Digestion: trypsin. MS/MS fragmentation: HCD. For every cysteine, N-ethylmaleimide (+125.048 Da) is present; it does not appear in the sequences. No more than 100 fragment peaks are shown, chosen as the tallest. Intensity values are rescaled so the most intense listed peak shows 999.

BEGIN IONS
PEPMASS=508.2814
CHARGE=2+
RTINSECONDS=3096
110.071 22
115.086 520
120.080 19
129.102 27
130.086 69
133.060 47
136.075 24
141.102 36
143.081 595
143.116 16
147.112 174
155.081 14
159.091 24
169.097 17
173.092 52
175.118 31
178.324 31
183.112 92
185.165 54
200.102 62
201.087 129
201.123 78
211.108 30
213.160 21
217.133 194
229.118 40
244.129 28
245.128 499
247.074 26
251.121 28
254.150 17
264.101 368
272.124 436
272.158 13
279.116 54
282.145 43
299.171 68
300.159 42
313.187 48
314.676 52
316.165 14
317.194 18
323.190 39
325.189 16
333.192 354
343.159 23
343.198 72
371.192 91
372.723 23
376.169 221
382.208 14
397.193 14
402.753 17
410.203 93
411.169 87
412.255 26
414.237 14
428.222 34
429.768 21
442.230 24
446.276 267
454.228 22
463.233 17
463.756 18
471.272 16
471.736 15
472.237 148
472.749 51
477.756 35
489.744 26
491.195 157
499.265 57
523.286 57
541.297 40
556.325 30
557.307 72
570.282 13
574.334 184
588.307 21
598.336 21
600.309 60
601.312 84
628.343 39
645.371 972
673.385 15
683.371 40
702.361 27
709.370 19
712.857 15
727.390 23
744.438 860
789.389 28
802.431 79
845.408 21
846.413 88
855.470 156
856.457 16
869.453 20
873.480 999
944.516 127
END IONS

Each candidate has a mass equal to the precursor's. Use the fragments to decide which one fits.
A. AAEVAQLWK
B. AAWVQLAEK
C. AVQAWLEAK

A, i.e. AAEVAQLWK. The number of matched b and y ions is 17 for A, 6 for B and 4 for C.

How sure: near certain
Ion assignments: 873.48 y7, 645.37 y5, 744.44 y6, 143.08 b2, 115.09 a2, 272.12 b3, 333.19 y2, 446.28 y3, 574.33 y4, 147.11 y1, 855.47 y7-H2O, 201.09 int. AE, 944.52 y8, 371.19 b4, 201.12 int. EV-CO, 343.20 a4, 557.31 y4-NH3, 130.09 y1-NH3, 299.17 int. VAQ, 200.10 int. AQ, 499.27 int. AQLW, 314.68 y5-NH3^2, 173.09 int. AE-CO, 313.19 int. AQL, 229.12 int. EV, 683.37 b7, 323.19 y5^2, 628.34 y5-NH3, 211.11 int. EV-H2O, 556.33 y4-H2O, 244.13 a3, 129.10 y1-H2O, 412.26 int. VAQL, 159.09 imm W, 442.23 b5, 372.72 y6^2, 869.45 b8, 463.76 y8-H2O^2, 856.46 y7-NH3, 414.24 a5, 316.17 y2-NH3, 570.28 b6